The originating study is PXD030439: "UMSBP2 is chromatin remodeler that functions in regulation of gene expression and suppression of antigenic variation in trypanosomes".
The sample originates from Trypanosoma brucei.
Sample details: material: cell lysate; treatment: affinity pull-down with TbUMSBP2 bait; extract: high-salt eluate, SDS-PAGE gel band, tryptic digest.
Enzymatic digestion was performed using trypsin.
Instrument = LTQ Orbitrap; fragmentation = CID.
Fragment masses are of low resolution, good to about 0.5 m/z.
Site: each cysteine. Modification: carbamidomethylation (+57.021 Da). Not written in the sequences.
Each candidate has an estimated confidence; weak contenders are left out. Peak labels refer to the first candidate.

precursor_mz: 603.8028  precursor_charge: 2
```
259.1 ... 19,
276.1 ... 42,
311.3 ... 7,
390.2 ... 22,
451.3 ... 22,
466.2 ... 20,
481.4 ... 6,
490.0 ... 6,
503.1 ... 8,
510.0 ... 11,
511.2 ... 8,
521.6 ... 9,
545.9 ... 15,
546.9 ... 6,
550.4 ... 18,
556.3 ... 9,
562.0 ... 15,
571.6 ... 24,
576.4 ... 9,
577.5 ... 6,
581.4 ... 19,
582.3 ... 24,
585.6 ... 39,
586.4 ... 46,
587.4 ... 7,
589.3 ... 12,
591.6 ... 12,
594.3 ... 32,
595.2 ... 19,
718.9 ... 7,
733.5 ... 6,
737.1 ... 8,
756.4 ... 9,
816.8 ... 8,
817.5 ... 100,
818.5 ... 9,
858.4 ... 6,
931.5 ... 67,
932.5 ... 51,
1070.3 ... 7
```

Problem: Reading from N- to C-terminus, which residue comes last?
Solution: Residue: arginine (R).

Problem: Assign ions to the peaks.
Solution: 451.3 [y3+], 550.4 [y4+], 311.3 [y5++], 817.5 [y7+], 931.5 [y8+], 276.1 [b2+], 390.2 [b3+], 586.4 [b5+], 756.4 [b7+], 259.1 [b2-NH3+], 594.3 [parent-H2O++], 587.4 [b5+ 13C], 818.5 [y7+ 13C], 932.5 [y8+ 13C]

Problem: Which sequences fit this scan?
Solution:
#1 FQNPVAVM(+15.99)ER (99%)

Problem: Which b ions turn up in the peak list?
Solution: b2, b3, b5 and b7.